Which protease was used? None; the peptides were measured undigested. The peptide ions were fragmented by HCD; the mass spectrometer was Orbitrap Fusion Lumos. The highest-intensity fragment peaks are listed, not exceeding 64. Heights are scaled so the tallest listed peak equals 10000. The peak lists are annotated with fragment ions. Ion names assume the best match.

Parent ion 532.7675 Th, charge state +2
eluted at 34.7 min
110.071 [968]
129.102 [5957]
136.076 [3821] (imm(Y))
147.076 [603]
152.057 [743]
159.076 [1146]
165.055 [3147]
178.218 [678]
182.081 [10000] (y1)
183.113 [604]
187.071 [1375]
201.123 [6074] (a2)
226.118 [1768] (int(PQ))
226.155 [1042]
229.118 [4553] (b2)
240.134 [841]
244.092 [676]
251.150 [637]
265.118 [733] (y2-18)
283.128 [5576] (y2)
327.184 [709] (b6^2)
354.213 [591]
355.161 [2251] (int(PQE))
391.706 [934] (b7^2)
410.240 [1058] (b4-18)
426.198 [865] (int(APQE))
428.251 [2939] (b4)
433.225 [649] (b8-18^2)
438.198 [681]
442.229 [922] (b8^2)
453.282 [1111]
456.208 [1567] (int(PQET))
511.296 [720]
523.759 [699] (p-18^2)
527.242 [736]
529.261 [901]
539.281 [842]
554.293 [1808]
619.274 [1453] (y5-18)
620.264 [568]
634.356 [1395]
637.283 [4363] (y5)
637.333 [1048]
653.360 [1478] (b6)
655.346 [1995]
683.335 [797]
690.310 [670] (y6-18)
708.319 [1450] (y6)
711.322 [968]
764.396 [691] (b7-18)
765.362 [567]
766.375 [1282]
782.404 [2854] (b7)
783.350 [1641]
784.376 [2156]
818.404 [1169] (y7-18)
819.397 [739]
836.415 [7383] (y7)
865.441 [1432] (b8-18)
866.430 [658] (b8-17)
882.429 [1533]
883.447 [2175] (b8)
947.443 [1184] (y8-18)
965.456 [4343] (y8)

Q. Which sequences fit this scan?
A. {"VEKAPQETY": "99%"}

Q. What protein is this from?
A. 26S proteasome regulatory subunit 4 (PSMC1, P62191), residues 176 to 184.

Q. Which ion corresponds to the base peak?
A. m/z 182.081 is labelled y1, which refers to the last residue (Y), charge 1+.

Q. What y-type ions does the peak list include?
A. y1, y2, y5, y6, y7 and y8.

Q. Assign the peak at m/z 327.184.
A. At m/z 327.184: b6^2, corresponding to the first 6 residues (VEKAPQ), charge 2+.